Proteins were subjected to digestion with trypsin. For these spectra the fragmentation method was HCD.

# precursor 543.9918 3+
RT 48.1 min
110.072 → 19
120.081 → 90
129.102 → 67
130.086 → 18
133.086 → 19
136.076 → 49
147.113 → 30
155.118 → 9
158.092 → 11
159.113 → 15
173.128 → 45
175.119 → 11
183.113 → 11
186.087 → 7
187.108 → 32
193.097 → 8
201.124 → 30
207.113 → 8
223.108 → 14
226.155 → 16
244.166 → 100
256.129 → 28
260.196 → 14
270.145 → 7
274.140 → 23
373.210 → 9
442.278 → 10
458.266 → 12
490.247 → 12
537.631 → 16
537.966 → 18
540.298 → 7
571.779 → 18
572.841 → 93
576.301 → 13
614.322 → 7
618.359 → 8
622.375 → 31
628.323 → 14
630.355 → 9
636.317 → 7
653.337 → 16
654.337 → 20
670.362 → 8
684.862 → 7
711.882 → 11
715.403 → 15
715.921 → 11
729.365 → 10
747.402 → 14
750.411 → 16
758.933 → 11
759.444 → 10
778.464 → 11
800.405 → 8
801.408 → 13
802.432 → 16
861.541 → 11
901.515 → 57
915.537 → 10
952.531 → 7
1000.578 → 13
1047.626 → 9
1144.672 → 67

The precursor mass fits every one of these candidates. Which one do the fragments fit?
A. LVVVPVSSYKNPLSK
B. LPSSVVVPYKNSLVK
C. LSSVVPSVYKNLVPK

C, that is, LSSVVPSVYKNLVPK.

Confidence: 0.99
Peak identities: 147.113 = y1, 244.166 = y2, 1047.626 = y9, 1144.672 = y10, 572.841 = y10++, 622.375 = y11++, 758.933 = y14++, 201.124 = b2, 129.102 = y1-H2O, 130.086 = y1-NH3, 226.155 = y2-H2O, 183.113 = b2-H2O, 270.145 = b3-H2O, 173.128 = a2, 256.129 = int. SSV-H2O, 274.140 = int. SSV, 373.210 = int. SSVV, 136.076 = immonium Y